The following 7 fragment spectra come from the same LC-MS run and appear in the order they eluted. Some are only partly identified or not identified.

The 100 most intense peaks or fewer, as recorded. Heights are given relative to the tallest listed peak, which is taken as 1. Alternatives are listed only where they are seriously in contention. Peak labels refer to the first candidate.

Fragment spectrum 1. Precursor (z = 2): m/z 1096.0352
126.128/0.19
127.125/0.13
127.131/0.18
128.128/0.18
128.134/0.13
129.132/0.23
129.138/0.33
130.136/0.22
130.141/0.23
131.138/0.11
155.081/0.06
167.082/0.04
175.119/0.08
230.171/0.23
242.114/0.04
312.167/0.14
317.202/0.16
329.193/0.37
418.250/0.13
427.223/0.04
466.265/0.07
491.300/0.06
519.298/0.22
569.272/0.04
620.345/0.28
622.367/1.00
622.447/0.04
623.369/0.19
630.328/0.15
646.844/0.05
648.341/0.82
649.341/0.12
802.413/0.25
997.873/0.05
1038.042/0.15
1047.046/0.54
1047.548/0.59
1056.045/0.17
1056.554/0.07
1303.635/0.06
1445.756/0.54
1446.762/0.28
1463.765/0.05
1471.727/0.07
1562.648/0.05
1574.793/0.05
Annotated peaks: y1 +R = 175.119, y3 +PG = 329.193, y6 +PPV = 622.367, b1 +[TMT6plex]-S = 317.202, b2 +T = 418.250, b3 +T = 519.298, b4 +E = 648.341, b6 +PG = 802.413, b11 = 1303.635, y3-NH3 = 312.167, y15-H3PO4 = 1445.756, y16-H3PO4 = 1574.793, b4-H2O = 630.328, b13-H3PO4 = 1471.727, a3 = 491.300, a4 = 620.345, precursor-H3PO4++ = 1047.046, PG internal = 155.081, PGPPGY internal = 569.272, intact tag = 230.171, reporter = 126.128, reporter = 127.125, reporter = 127.131, reporter = 128.128, reporter = 128.134, reporter = 129.132, reporter = 129.138, reporter = 130.136, reporter = 130.141, reporter = 131.138, y6 M+1 = 623.369, b4 M+1 = 649.341, precursor-H3PO4++ M+1 = 1047.548, y15-H3PO4 M+1 = 1446.762
Putative IDs:
1. [TMT6plex]-STTEPGPPGYSVS[Phospho]PPVPGR - 98%

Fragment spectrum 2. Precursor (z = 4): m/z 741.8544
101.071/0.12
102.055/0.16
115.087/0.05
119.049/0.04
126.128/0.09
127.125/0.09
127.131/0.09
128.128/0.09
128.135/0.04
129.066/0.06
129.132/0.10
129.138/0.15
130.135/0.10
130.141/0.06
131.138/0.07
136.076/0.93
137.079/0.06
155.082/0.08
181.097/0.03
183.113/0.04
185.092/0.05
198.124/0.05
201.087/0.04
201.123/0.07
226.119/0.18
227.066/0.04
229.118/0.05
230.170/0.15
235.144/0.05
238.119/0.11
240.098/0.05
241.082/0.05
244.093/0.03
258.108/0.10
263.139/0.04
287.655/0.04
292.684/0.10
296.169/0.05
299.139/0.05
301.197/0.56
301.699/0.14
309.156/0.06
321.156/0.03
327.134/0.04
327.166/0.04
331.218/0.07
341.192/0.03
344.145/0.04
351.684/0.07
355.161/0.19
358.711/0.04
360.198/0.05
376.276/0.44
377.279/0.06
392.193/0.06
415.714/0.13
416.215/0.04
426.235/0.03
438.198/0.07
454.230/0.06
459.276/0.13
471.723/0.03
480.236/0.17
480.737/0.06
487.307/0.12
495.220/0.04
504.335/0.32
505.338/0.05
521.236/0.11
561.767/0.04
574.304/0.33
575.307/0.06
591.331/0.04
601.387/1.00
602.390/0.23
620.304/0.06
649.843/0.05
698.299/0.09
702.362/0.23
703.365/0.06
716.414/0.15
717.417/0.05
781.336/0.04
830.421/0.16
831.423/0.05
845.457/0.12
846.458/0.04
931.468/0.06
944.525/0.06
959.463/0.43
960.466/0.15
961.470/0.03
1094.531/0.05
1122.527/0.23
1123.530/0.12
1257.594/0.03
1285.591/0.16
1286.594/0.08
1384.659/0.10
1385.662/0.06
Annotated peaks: y1 +K[TMT6plex] = 376.276, y2 +Q = 504.335, y3 +P = 601.387, y3++ = 301.197, y4 +D = 716.414, y4++ = 358.711, y5 +E = 845.457, y6 +V = 944.525, y10++ = 649.843, b1 +[TMT6plex]-T = 331.218, b2 +Q = 459.276, b3 +D = 574.304, b4 +Q = 702.362, b5 +Q = 830.421, b6 +E = 959.463, b7 +Y = 1122.527, b8 +Y = 1285.591, b9 +V = 1384.659, y2-NH3 = 487.307, y3-NH3++ = 292.684, a6 = 931.468, a7 = 1094.531, a8 = 1257.594, GA internal = 129.066, PG internal = 155.082, VT-H2O internal = 183.113, PQ-CO internal = 198.124, AE internal = 201.087, VT internal = 201.123, PQ internal = 226.119, EV internal = 229.118, YV-CO internal = 235.144, QE-H2O internal = 240.098, QD internal = 244.093, QE internal = 258.108, YV internal = 263.139, YY-CO internal = 299.139, YY internal = 327.134, VED internal = 344.145, PGAE internal = 355.161, PGAEV internal = 454.230, immonium Q = 101.071, immonium E = 102.055, immonium Y = 136.076, intact tag = 230.170, reporter = 126.128, reporter = 127.125, reporter = 127.131, reporter = 128.128, reporter = 128.135, reporter = 129.132, reporter = 129.138, reporter = 130.135, reporter = 130.141, reporter = 131.138, immonium Y M+1 = 137.079, y3++ M+1 = 301.699, y1 M+1 = 377.279, y2 M+1 = 505.338, b3 M+1 = 575.307, y3 M+1 = 602.390, b4 M+1 = 703.365, y4 M+1 = 717.417, b5 M+1 = 831.423, y5 M+1 = 846.458, b6 M+1 = 960.466, b6 M+2 = 961.470, b7 M+1 = 1123.530, b8 M+1 = 1286.594, b9 M+1 = 1385.662
Putative IDs:
1. [TMT6plex]-TQDQQEYYVTT[Phospho]PGAEVEDPQK[TMT6plex] - 95%

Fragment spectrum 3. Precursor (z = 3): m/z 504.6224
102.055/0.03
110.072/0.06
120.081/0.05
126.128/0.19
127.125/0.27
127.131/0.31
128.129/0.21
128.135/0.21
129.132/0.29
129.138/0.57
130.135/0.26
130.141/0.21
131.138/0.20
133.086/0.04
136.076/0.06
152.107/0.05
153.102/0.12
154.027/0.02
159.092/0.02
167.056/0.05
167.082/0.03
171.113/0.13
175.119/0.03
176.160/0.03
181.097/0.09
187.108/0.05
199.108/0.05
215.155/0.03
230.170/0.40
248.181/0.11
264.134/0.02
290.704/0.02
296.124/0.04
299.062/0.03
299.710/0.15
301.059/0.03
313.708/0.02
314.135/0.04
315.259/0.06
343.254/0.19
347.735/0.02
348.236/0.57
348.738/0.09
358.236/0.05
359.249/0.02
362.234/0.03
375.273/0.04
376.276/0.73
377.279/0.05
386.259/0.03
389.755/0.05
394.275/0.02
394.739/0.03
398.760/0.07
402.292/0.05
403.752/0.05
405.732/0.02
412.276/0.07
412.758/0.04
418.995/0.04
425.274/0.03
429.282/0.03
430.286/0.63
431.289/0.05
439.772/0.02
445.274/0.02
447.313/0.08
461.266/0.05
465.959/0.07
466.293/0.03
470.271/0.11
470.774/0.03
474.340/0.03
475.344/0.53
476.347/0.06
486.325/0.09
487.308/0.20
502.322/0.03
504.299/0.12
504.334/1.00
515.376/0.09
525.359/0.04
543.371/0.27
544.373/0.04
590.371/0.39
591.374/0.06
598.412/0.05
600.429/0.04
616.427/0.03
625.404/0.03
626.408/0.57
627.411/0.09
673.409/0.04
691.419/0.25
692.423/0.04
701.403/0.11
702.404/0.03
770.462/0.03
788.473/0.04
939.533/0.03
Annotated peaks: y1 +K[TMT6plex] = 376.276, y2 +V = 475.344, y3 +D = 590.371, y4 +T = 691.419, y5 +P = 788.473, y5++ = 394.739, b1 +[TMT6plex]-L = 343.254, b2 +S = 430.286, b3 +L = 543.371, y1-NH3 = 359.249, y4-H2O = 673.409, y5-H2O = 770.462, b2-H2O = 412.276, b3-H2O = 525.359, b4-H3PO4 = 626.408, b7-H3PO4 = 939.533, a1 = 315.259, a2 = 402.292, a3 = 515.376, PT-CO internal = 171.113, PT-H2O internal = 181.097, PT internal = 199.108, PTD-H2O internal = 296.124, PTD internal = 314.135, intact tag = 230.170, reporter = 126.128, reporter = 127.125, reporter = 127.131, reporter = 128.129, reporter = 128.135, reporter = 129.132, reporter = 129.138, reporter = 130.135, reporter = 130.141, reporter = 131.138, y1 M+1 = 377.279, b2 M+1 = 431.289, y2 M+1 = 476.347, b3 M+1 = 544.373, y3 M+1 = 591.374, b4-H3PO4 M+1 = 627.411, y4 M+1 = 692.423
Putative IDs:
1. [TMT6plex]-LSLT[Phospho]PTDVK[TMT6plex] - 99%

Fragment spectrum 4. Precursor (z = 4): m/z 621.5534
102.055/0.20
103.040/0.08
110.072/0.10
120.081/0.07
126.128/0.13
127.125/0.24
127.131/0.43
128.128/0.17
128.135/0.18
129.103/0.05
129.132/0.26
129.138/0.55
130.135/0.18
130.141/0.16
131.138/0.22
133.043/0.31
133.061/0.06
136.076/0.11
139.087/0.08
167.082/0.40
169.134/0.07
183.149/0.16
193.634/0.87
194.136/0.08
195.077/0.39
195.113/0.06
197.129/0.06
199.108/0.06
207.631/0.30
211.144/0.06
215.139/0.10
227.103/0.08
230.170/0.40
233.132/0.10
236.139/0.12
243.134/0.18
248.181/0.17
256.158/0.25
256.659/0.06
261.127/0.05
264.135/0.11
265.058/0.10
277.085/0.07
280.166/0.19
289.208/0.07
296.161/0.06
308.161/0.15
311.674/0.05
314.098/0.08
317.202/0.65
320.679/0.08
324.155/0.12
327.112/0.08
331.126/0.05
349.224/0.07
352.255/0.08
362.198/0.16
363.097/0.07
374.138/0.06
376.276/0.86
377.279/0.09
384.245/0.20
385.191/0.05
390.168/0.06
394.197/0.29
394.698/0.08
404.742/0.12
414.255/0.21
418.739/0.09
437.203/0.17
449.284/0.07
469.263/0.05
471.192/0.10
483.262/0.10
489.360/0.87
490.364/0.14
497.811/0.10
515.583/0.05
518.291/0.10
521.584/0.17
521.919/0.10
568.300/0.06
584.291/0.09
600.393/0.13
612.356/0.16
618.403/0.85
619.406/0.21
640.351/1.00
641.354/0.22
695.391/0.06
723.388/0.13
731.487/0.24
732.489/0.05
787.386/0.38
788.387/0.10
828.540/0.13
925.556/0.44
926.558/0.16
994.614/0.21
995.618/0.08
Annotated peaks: y1 +K[TMT6plex] = 376.276, y2 +L = 489.360, y3 +E = 618.403, y4 +L = 731.487, y5 +P = 828.540, b1 +[TMT6plex]-S = 317.202, b2 +P = 414.255, b4 +PE = 640.351, b5 +M[Oxidation] = 787.386, y3-H2O = 600.393, y6-H3PO4++ = 449.284, y7-H3PO4 = 994.614, y7-H3PO4++ = 497.811, b5-CH4SO = 723.388, a1 = 289.208, a4 = 612.356, PPE internal = 324.155, SDC[Carbamidomethyl] internal = 363.097, PEM[Oxidation] internal = 374.138, EM[Oxidation]L internal = 390.168, PPEM[Oxidation] internal = 471.192, immonium E = 102.055, immonium C(cam) = 133.043, intact tag = 230.170, reporter = 126.128, reporter = 127.125, reporter = 127.131, reporter = 128.128, reporter = 128.135, reporter = 129.132, reporter = 129.138, reporter = 130.135, reporter = 130.141, reporter = 131.138, y1 M+1 = 377.279, y2 M+1 = 490.364, y3 M+1 = 619.406, b4 M+1 = 641.354, y4 M+1 = 732.489, b5 M+1 = 788.387, y7-H3PO4 M+1 = 995.618
Putative IDs:
1. [TMT6plex]-SPPEM[Oxidation]LESDC[Carbamidomethyl]PS[Phospho]PLELK[TMT6plex] - 99%

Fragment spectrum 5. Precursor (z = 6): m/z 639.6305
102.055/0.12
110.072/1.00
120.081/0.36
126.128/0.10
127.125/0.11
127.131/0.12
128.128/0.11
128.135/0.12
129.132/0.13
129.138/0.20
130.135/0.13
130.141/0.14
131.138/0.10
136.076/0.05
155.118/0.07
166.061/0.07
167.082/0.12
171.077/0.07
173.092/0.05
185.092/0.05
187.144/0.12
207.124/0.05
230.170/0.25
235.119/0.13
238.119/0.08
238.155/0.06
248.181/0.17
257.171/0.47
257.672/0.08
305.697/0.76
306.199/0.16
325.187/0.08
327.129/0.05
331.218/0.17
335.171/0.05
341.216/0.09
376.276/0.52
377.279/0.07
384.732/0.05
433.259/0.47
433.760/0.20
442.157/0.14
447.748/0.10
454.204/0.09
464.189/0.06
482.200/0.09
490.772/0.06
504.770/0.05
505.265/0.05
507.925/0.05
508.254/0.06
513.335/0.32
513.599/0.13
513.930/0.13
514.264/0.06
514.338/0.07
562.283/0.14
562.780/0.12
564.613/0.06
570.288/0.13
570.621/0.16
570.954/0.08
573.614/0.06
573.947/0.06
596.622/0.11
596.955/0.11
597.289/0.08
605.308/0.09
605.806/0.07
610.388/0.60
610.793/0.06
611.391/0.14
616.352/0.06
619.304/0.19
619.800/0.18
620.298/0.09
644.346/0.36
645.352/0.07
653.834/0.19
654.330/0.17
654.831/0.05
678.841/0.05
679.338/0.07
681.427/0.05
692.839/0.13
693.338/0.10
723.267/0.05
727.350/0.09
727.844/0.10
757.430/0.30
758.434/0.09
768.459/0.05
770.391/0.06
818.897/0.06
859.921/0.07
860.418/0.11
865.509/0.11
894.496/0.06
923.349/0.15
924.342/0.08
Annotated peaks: y1 +K[TMT6plex] = 376.276, y2 +H = 513.335, y2++ = 257.171, y3 +P = 610.388, y3++ = 305.697, y4 +A = 681.427, y4++ = 341.216, y5 +S = 768.459, y5++ = 384.732, y6 +P = 865.509, y6++ = 433.259, y7++ +D = 490.772, y9++ +ND = 605.308, y10++ +P = 653.834, y15+++ = 596.622, b1 +[TMT6plex]-T = 331.218, b4 +PSE = 644.346, b5 +L = 757.430, b6 +H = 894.496, b6++ = 447.748, b7++ +N = 504.770, b8++ +D = 562.283, b9++ +N = 619.304, b10++ +F = 692.839, b9-NH3++ = 610.793, b11-H3PO4++ = 727.350, a4 = 616.352, PS-H2O internal = 167.082, PS internal = 185.092, HP-CO internal = 207.124, HP internal = 235.119, PND internal = 327.129, PNDD internal = 442.157, HPND internal = 464.189, immonium E = 102.055, immonium H = 110.072, immonium F = 120.081, intact tag = 230.170, reporter = 126.128, reporter = 127.125, reporter = 127.131, reporter = 128.128, reporter = 128.135, reporter = 129.132, reporter = 129.138, reporter = 130.135, reporter = 130.141, reporter = 131.138, y2++ M+1 = 257.672, y3++ M+1 = 306.199, y1 M+1 = 377.279, y6++ M+1 = 433.760, b8++ M+1 = 562.780, y15+++ M+1 = 596.955, y15+++ M+2 = 597.289, y9++ M+1 = 605.806, y3 M+1 = 611.391, b9++ M+1 = 619.800, b9++ M+2 = 620.298, b4 M+1 = 645.352, y10++ M+1 = 654.330, y10++ M+2 = 654.831, b10++ M+1 = 693.338, b11-H3PO4++ M+1 = 727.844, b5 M+1 = 758.434
Putative IDs:
1. [TMT6plex]-TPSELHNDNFS[Phospho]LST[Phospho]IAEGSHPNDDPSAPHK[TMT6plex] - 35%
2. [TMT6plex]-TPSELHNDNFS[Phospho]LS[Phospho]TIAEGSHPNDDPSAPHK[TMT6plex] - 35%
3. [TMT6plex]-TPSELHNDNFS[Phospho]LSTIAEGS[Phospho]HPNDDPSAPHK[TMT6plex] - 30%
The fragments leave the site open.

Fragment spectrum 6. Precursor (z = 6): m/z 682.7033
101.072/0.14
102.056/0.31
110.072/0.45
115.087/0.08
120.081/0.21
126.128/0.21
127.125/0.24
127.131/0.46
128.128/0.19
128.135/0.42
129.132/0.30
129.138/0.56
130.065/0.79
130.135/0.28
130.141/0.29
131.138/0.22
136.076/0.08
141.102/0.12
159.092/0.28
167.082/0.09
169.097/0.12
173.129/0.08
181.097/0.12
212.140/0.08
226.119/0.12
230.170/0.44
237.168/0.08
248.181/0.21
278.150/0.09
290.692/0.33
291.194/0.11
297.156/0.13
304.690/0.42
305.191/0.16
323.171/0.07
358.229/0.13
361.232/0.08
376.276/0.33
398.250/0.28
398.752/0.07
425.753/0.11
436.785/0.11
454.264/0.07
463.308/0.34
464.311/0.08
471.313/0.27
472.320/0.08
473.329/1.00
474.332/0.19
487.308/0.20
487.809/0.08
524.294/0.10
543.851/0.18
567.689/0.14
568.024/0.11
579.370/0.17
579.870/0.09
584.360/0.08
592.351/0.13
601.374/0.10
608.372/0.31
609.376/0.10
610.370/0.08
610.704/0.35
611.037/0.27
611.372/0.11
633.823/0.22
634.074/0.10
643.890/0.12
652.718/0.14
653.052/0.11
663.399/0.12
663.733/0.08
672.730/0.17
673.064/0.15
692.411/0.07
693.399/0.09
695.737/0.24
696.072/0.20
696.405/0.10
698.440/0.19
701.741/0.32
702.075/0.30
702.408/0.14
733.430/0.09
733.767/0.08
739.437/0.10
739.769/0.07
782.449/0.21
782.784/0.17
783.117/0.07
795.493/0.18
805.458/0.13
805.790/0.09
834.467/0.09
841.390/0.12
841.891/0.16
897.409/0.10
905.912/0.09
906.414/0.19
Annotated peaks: y1 +K[TMT6plex] = 376.276, y2 +P = 473.329, y2++ = 237.168, y4 +PQ = 698.440, y5 +P = 795.493, y5++ = 398.250, b4++ = 436.785, b5++ +T = 487.308, b6++ +L = 543.851, b7++ +A = 579.370, b8++ +E = 643.890, b10+++ +GK[TMT6plex] = 567.689, b11+++ +E = 610.704, b12+++ +W = 672.730, b13+++ +S = 701.741, b14+++ +L = 739.437, b15+++ +E = 782.449, y3-NH3 = 584.360, b9-H2O++ = 663.399, PAQ internal = 297.156, PPQ internal = 323.171, immonium Q = 101.072, immonium E = 102.056, immonium W = 159.092, intact tag = 230.170, reporter = 126.128, reporter = 127.125, reporter = 127.131, reporter = 128.128, reporter = 128.135, reporter = 129.132, reporter = 129.138, reporter = 130.135, reporter = 130.141, reporter = 131.138, y5++ M+1 = 398.752, y2 M+1 = 474.332, b5++ M+1 = 487.809, b10+++ M+1 = 568.024, b7++ M+1 = 579.870, b11+++ M+1 = 611.037, b11+++ M+2 = 611.372, b12+++ M+1 = 673.064, b13+++ M+1 = 702.075, b13+++ M+2 = 702.408, b14+++ M+1 = 739.769, b15+++ M+1 = 782.784, b15+++ M+2 = 783.117
Putative IDs:
1. [TMT6plex]-DK[TMT6plex]VATLAEGK[TMT6plex]EWSLESSPAQNWT[Phospho]PPQPK[TMT6plex] - 80%
2. [TMT6plex]-DK[TMT6plex]VATLAEGK[TMT6plex]EWSLESS[Phospho]PAQNWTPPQPK[TMT6plex] - 10%
The fragments leave the site open.

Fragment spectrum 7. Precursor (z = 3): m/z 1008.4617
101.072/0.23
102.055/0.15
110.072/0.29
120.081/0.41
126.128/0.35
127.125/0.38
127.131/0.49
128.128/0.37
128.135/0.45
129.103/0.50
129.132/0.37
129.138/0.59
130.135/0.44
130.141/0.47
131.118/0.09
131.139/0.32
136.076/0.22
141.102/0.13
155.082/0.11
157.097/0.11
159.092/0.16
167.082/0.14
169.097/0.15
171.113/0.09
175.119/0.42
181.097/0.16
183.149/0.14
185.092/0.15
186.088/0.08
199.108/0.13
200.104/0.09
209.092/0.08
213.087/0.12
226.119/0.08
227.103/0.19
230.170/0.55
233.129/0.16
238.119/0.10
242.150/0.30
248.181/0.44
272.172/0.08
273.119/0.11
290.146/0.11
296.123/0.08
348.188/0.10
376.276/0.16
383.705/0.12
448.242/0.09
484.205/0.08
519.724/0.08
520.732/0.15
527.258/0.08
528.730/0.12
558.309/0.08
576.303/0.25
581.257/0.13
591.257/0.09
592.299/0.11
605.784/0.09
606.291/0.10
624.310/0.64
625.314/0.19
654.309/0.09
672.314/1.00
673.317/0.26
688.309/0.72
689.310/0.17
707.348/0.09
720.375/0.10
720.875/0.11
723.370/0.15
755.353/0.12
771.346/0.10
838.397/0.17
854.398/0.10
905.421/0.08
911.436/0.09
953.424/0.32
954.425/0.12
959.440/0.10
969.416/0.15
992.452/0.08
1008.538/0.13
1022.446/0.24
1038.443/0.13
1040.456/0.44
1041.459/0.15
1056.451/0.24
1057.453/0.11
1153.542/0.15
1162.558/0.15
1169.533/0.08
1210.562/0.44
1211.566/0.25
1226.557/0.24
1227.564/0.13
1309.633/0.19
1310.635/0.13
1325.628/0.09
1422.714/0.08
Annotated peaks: y1 +R = 175.119, y2 +D = 290.146, y5 +PGM[Oxidation] = 591.257, y6 +P = 688.309, y18++ = 992.452, b2 +[TMT6plex]-SM = 448.242, b3 +Q = 576.303, b4 +F = 723.370, b5 +D = 838.397, b6 +D = 953.424, b7 +S = 1040.456, b8 +I = 1153.542, b9 +G = 1210.562, b10 +V = 1309.633, b11 +L = 1422.714, y2-NH3 = 273.119, y5-CH4SO = 527.258, y6-CH4SO = 624.310, y7-H3PO4 = 771.346, b7-H2O = 1022.446, immonium Q = 101.072, immonium F = 120.081, intact tag = 230.170, reporter = 126.128, reporter = 127.125, reporter = 127.131, reporter = 128.128, reporter = 128.135, reporter = 129.132, reporter = 129.138, reporter = 130.135, reporter = 130.141, reporter = 131.139, y6-CH4SO M+1 = 625.314, y6 M+1 = 689.310, b6 M+1 = 954.425, b7 M+1 = 1041.459, b9 M+1 = 1211.566, b10 M+1 = 1310.635
Putative IDs:
1. [TMT6plex]-SMQFDDSIGVLQANSQGFT[Phospho]PPGM[Oxidation]DR - 98%

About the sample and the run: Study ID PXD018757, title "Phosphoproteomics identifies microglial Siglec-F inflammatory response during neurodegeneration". The sample comes from Mus musculus. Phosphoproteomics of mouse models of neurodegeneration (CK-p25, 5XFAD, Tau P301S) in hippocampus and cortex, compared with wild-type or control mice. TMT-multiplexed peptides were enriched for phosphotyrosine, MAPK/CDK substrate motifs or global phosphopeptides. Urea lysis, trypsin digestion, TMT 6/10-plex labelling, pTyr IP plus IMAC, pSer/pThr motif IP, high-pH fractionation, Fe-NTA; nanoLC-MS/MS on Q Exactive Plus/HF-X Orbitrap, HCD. Sample conditions: method: TMT labelled, phosphopeptide enrichment, LC-MS/MS. The protein sample was treated with trypsin for digestion. MS/MS fragmentation: HCD.